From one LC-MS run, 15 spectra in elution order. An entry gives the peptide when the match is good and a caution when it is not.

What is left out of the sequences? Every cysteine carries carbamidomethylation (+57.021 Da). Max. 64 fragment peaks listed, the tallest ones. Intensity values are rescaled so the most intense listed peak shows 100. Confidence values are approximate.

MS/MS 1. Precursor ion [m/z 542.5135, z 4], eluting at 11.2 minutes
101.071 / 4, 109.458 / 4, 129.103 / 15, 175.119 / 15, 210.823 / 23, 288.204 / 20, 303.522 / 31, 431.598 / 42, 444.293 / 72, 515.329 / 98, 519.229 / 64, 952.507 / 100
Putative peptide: (-17.03)-QQAAHHAEHTPASSSEAGVIR
Reliability: probable
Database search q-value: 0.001
Marked peaks:
101.07  imm. Q
175.12  y1
288.20  y2
444.29  y4
515.33  y5
519.23  b5

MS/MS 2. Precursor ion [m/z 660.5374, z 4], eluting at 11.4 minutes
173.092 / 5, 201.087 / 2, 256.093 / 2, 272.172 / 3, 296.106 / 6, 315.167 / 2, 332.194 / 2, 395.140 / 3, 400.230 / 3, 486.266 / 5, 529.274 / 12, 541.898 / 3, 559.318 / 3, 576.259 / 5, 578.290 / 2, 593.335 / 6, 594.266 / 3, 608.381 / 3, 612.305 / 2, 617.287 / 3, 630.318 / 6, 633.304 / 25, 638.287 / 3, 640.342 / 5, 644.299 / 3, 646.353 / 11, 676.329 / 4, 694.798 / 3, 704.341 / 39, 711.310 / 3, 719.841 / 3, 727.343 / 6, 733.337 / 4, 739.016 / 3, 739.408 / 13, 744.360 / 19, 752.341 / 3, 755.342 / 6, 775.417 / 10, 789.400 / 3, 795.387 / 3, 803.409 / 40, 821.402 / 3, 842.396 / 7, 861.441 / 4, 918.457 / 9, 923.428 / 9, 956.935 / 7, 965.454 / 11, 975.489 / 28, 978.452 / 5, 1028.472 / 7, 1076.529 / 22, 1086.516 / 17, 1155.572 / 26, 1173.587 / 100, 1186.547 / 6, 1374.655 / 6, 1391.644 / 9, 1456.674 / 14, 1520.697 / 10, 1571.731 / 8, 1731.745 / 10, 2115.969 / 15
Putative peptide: AECYADGPKPYHGTGGSM(+15.99)NTEQPR
Reliability: probable
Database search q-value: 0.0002
Marked peaks:
173.09  a2
201.09  b2
272.17  y2
400.23  y3
529.27  y4
612.31  y5-H2O
630.32  y5
727.34  y6-NH3
744.36  y6
956.94  y18-NH3 2+
965.45  y18 2+
1028.47  y10-CH4SO
1186.55  y12-CH4SO
2115.97  y20

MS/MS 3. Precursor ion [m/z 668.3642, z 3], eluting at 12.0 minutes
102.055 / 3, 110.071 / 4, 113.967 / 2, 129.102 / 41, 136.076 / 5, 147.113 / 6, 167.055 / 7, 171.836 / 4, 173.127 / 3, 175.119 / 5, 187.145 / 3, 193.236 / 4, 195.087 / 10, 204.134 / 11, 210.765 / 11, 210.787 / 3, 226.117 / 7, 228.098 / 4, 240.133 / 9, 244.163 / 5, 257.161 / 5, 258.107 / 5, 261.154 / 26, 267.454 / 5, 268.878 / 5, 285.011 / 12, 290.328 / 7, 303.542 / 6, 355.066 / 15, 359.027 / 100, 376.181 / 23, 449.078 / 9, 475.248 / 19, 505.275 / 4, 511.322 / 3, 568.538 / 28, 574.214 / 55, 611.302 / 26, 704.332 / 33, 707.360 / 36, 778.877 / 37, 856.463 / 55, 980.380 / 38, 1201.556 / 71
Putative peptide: KQTIANVTTKQESVVDNK
Reliability: probable
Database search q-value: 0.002
Marked peaks:
102.06  imm. E
129.10  y1-H2O
147.11  y1
240.13  b2-NH3
257.16  b2
261.15  y2
376.18  y3
475.25  y4

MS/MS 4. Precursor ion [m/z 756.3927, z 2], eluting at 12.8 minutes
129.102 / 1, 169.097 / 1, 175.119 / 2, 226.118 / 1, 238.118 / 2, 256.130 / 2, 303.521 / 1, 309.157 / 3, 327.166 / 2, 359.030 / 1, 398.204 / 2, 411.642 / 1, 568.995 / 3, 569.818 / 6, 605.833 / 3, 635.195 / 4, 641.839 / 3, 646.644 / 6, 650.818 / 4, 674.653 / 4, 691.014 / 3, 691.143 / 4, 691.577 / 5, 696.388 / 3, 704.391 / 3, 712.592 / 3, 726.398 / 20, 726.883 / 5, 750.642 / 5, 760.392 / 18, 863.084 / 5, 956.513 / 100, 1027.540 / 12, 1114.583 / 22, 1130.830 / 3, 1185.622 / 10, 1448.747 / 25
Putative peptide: SAAPASAPVPTTASQR
Reliability: probable
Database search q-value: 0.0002
Marked peaks:
169.10  internal AP
175.12  y1
238.12  internal PAS-H2O
256.13  internal PAS
309.16  b4-H2O
327.17  b4
398.20  b5
641.84  y13 2+
760.39  y7
956.51  y9
1114.58  y11
1185.62  y12

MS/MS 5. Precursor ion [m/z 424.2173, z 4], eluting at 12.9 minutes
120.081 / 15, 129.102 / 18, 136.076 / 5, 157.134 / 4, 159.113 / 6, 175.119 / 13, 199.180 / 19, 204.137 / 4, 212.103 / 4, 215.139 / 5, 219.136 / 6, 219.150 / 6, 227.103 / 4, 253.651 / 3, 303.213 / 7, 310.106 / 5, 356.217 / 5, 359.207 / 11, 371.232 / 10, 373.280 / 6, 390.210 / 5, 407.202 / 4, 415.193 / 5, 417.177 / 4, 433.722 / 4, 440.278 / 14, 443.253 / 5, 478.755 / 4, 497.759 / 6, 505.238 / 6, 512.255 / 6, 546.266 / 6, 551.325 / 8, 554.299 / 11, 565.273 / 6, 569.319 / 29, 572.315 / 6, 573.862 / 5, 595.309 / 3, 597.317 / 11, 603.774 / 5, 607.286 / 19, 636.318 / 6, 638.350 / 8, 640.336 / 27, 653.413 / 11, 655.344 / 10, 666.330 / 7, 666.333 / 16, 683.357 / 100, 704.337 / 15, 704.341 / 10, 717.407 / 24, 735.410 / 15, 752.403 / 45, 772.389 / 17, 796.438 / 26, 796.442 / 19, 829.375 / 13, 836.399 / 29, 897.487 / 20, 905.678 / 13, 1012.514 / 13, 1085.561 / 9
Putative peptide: LLEPNDDTLNEHKR
Reliability: confident
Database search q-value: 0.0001
Marked peaks:
175.12  y1
199.18  a2
303.21  y2
356.22  b3
390.21  y6-NH3 2+
497.76  y8-H2O 2+
569.32  y4
666.33  y5-NH3
683.36  y5
796.44  y6
897.49  y7
1012.51  y8

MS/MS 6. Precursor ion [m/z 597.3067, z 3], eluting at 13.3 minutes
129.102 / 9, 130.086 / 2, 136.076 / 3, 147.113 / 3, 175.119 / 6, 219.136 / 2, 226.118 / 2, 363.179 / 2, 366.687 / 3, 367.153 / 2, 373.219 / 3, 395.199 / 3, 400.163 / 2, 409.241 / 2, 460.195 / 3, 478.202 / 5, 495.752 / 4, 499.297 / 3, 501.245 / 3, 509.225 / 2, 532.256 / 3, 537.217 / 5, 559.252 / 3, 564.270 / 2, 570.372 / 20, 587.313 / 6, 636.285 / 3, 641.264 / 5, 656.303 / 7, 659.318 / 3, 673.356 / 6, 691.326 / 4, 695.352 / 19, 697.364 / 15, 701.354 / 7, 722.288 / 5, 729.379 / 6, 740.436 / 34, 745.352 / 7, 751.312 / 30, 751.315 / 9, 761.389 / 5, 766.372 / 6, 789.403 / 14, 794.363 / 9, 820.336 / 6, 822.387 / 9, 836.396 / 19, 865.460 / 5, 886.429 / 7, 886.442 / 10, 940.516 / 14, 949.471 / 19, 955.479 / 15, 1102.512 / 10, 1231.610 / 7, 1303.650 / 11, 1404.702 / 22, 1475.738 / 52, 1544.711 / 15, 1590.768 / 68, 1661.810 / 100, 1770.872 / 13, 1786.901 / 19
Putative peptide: KADATALEEVSNRTER
Reliability: probable
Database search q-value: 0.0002
Marked peaks:
175.12  y1
495.75  y8 2+
729.38  y13-H2O 2+
745.35  y6-NH3
822.39  y15-H2O 2+
1102.51  y9-NH3
1303.65  y11
1404.70  y12
1475.74  y13
1590.77  y14
1661.81  y15

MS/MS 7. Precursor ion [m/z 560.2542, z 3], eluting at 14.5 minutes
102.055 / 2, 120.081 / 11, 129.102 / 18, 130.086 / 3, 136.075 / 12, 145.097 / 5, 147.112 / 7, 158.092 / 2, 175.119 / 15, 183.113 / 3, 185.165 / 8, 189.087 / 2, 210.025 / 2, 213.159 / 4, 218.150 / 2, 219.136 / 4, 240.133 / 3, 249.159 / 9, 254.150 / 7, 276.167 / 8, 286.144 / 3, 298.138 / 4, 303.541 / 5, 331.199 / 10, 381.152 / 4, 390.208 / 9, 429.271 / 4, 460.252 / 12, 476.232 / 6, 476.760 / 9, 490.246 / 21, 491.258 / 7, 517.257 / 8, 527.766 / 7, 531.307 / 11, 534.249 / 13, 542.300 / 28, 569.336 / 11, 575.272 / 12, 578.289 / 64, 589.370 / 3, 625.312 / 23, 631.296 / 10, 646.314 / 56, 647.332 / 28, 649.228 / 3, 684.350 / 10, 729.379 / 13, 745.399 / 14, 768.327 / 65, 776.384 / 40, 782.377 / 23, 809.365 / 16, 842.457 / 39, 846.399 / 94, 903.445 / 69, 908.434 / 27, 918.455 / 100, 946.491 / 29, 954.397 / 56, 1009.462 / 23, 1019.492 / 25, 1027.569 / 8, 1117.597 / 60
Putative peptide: FREGYDEGFSTSQR
Reliability: confident
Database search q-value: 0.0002
Marked peaks:
102.06  imm. E
120.08  imm. F
136.08  imm. Y
158.09  y1-NH3
175.12  y1
390.21  y3
490.25  b4
491.26  y4
578.29  y5
768.33  b6
782.38  y7
954.40  b8

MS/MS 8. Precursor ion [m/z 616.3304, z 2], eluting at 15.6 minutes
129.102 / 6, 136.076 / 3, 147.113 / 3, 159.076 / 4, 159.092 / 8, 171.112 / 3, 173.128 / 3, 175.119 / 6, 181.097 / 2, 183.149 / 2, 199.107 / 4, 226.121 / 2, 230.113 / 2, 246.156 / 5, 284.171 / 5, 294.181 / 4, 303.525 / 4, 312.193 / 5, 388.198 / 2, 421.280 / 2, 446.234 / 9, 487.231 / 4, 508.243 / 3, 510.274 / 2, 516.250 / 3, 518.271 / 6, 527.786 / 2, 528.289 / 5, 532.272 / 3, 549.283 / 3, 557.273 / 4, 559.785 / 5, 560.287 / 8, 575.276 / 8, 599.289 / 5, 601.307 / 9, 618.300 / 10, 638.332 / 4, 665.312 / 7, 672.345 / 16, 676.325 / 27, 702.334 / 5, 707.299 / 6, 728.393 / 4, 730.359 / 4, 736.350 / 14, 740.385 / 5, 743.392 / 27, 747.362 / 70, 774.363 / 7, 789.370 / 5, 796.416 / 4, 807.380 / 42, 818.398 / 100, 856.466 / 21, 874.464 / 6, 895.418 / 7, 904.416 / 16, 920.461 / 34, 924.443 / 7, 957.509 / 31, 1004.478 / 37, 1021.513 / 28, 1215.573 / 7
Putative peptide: IPTIAAM(+15.99)AYHK
Reliability: confident
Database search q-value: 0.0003
Marked peaks:
129.10  y1-H2O
136.08  imm. Y
147.11  y1
183.15  a2
284.17  y2
294.18  b3-H2O
312.19  b3
518.27  y4
527.79  y10-CH4SO 2+
559.79  y10 2+
601.31  y5-CH4SO
665.31  y5
672.35  y6-CH4SO
736.35  y6
807.38  y7
856.47  y8-CH4SO
920.46  y8
957.51  y9-CH4SO
1004.48  y9-NH3
1021.51  y9
Apparently also in the isolation window: TGAWAATEAEAR, 2+, precursor 617.30. Ions: b2 159.08, y1 175.12, b3 230.11, y2 246.16, y4 446.23, b5 487.23, y5 575.28, y6 676.33, y7 747.36, y8 818.40

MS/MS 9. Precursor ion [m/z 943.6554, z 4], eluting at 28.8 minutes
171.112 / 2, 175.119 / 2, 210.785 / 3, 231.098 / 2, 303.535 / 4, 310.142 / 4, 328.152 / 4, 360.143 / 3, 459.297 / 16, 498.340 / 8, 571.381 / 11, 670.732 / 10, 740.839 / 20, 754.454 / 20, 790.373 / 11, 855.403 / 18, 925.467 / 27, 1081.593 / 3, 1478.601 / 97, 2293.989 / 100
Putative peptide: IGADGYREDDEAADPTEEEEVDEDDDHGGAAPIIR
Reliability: possible
Marked peaks:
171.11  b2
175.12  y1
231.10  internal TE
310.14  internal PTE-H2O
328.15  internal PTE
498.34  y4
740.84  y14 2+
754.45  y8
790.37  y15 2+
1478.60  b14
2293.99  y21

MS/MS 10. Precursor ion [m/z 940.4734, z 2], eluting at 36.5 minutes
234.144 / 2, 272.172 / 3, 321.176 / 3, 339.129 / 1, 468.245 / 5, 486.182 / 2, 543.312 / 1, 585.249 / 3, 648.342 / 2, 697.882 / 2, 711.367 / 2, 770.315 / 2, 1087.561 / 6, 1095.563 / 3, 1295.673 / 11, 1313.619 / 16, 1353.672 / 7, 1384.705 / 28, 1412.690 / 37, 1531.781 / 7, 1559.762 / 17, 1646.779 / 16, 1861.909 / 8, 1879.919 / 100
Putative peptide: (-17.03)-QASSEVSLRPTSSVFSSK
Reliability: probable
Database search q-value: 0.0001
Marked peaks:
234.14  y2
321.18  y3
339.13  b4-H2O
468.25  y4
486.18  b5
585.25  b6
648.34  y12 2+
697.88  y13 2+
1095.56  y10
1295.67  y12
1313.62  b13
1384.71  a14
1412.69  b14
1559.76  b15
1646.78  b16
1879.92  p

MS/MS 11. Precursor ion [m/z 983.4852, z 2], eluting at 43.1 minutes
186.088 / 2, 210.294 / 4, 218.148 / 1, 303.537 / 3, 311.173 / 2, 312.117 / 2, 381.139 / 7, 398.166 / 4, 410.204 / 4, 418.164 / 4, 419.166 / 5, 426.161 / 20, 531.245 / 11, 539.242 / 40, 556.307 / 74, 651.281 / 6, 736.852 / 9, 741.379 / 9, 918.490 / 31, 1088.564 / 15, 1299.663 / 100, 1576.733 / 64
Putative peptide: (-17.03)-QEANLQPNVTFGQPPNTK
Reliability: probable
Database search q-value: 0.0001
Marked peaks:
186.09  internal AN
312.12  b3
398.17  a4
426.16  b4
539.24  b5
556.31  y5
741.38  y7
1088.56  y10
1299.66  y12

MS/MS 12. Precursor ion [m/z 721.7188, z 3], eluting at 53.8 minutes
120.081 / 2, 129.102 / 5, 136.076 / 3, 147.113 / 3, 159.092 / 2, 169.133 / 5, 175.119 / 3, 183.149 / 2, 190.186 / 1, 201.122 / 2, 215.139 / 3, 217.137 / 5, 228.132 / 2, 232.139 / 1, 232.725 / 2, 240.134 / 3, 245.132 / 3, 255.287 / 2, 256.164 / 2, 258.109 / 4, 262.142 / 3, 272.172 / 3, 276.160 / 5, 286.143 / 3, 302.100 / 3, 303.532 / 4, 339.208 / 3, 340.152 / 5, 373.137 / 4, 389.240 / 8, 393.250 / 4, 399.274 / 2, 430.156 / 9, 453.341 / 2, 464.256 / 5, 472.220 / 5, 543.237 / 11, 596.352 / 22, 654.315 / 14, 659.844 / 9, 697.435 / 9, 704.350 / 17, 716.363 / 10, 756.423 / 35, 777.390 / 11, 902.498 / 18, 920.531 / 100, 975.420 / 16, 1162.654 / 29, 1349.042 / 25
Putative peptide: LMAEGAEWLNKPVQPPGLGR
Reliability: probable
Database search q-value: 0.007
Marked peaks:
159.09  imm. W
175.12  y1
217.14  a2
228.13  internal GLG
232.14  y2
245.13  b2
258.11  internal AEG
596.35  y6
920.53  y9

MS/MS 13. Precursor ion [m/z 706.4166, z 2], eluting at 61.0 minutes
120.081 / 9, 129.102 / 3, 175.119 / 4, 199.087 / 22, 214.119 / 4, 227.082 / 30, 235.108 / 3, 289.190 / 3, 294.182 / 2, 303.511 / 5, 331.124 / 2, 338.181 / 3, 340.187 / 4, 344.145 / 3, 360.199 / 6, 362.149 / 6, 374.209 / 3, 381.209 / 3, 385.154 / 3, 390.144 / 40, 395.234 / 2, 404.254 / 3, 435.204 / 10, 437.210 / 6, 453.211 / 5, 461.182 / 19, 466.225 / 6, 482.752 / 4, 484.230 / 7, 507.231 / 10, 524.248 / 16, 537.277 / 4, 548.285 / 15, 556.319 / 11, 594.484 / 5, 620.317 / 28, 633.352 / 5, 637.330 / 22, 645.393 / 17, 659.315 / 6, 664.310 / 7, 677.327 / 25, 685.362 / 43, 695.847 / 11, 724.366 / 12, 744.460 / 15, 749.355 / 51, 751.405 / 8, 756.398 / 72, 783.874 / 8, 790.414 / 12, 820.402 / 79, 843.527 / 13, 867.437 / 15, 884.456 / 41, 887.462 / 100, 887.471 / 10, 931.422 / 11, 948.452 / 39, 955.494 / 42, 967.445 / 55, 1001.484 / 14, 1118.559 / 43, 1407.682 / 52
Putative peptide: AAALNQVVSGVLAAK
Reliability: probable
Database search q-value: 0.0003
Marked peaks:
129.10  y1-H2O
214.12  b3
289.19  y3
645.39  y7
744.46  y8
843.53  y9

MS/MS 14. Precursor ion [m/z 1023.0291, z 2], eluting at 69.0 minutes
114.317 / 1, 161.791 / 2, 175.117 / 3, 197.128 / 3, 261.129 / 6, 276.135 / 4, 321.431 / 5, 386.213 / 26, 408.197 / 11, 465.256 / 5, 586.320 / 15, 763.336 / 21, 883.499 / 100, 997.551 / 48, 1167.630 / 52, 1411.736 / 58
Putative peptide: M(+15.99)LFQVDQGLNPSISLPGGR
Reliability: probable
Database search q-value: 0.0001
Marked peaks:
175.12  y1
197.13  b2-CH4SO
261.13  b2
276.14  internal FQ
386.21  y4
408.20  b3
586.32  y6
883.50  y9
997.55  y10
1167.63  y12

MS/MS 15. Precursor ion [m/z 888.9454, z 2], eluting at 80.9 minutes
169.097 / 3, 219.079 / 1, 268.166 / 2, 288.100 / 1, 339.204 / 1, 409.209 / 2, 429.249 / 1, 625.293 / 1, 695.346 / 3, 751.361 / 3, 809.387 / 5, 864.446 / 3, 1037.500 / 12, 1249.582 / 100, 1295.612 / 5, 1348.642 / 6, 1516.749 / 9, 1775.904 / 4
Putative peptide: IFPAVPDVENPEFFR
Reliability: probable
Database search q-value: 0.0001
Marked peaks:
169.10  internal PA
268.17  internal PAV
429.25  b4
625.29  y10 2+
695.35  y5
809.39  y6
1037.50  y8
1249.58  y10
1348.64  y11
1516.75  y13

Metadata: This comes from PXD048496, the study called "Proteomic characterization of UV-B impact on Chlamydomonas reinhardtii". Sample organism: Chlamydomonas reinhardtii. Sample details: material: cells, membrane-enriched pellet; treatment: control (UV-B blocked); time: 16 h; medium: High Salt Medium. Peptides were generated by digestion with trypsin. Instrument: Q Exactive HF.